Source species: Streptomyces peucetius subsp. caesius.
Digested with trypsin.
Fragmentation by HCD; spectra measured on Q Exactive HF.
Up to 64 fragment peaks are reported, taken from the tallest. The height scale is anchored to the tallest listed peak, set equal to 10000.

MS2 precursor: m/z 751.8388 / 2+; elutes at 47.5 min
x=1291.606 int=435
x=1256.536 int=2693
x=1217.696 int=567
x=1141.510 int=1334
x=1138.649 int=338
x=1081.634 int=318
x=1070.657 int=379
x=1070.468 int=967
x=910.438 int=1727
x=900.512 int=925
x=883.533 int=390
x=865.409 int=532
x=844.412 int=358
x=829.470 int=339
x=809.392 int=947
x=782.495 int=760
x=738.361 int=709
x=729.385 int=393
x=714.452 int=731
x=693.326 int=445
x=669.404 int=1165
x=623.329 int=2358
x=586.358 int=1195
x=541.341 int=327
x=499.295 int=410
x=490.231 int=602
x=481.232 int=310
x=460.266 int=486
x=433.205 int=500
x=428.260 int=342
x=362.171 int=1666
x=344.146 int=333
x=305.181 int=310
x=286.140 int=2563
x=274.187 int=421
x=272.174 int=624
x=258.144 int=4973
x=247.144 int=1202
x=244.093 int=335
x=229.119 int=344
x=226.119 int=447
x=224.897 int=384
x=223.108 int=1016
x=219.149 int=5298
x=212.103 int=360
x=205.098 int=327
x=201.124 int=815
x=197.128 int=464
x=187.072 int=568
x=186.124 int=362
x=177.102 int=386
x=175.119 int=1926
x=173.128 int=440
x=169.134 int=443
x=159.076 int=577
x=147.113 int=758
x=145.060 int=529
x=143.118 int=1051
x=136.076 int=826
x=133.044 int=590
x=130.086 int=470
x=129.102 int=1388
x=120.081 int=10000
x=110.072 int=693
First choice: FVDAC[Carbamidomethyl]TADYWVR, 99%
Molecular formula: C68H95N17O20S
Explained intensity: 57%
Backbone bonds with an ion: 10 of 11
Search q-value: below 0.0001
Residues the ladder does not order: F1-V2
Annotated peaks: F immonium (120.08) | C(cam) immonium (133.04) | Y immonium (136.08) | DA-CO internal (159.08) | y1 (175.12) | DA internal (187.07) | a2 (219.15) | b2 (247.14) | y2 (274.19) | VDA internal (286.14) | b3 (362.17) | b4 (433.21) | y3 (460.27) | y4 (623.33) | y5 (738.36) | y6 (809.39) | y7 (910.44) | y8 (1070.47) | y9 (1141.51) | y10 (1256.54)